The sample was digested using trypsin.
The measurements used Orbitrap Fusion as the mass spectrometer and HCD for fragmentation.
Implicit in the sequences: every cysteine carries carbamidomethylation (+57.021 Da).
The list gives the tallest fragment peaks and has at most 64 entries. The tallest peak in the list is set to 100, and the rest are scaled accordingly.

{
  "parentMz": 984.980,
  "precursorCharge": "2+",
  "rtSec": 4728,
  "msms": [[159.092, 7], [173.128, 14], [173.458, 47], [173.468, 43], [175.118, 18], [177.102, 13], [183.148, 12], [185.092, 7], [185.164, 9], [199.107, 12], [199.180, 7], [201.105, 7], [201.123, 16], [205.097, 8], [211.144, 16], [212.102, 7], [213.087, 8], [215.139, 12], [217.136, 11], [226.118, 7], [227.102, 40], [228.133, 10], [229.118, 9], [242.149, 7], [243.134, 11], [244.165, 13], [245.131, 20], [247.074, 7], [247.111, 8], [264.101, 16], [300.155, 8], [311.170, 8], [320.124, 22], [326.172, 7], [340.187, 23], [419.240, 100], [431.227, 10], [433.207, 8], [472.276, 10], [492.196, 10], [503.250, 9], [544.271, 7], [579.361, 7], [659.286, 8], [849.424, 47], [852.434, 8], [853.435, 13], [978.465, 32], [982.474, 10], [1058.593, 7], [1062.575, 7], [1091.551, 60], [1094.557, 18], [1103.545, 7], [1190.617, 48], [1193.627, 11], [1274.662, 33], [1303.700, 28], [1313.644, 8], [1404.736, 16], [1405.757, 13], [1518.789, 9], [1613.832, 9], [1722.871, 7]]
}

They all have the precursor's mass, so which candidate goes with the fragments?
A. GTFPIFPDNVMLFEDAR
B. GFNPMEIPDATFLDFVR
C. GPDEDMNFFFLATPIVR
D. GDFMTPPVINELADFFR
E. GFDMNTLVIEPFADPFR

Best fit: E
Count the b and y ions that match: 1 for A, 2 for B, 1 for C, 3 for D and 11 for E.

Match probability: 99%
Assigned peaks: {"y1": 175.118, "a2": 177.102, "b2": 205.097, "b3": 320.124, "int IEP": 340.187, "y3": 419.240, "y7": 849.424, "y8": 978.465, "y9": 1091.551, "y10": 1190.617, "y11": 1303.700, "y12": 1404.736, "y13": 1518.789}